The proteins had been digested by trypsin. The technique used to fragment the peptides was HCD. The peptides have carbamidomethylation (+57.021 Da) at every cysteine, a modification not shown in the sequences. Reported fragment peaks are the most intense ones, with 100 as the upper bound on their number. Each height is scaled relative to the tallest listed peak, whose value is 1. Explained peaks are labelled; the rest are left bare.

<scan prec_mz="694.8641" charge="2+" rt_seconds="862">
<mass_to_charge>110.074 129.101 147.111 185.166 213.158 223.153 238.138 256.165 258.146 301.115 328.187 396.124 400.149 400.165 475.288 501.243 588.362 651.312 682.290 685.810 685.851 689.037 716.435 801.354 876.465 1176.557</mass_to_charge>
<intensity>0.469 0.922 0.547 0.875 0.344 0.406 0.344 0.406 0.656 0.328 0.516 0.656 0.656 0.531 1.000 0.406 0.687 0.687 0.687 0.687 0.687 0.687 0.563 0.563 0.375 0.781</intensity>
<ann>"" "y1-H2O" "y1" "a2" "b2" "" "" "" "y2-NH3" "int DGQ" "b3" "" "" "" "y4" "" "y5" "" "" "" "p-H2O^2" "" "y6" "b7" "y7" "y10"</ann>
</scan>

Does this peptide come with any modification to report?
Modifications to report: none.

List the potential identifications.
LVDGQCQISLQK, 99%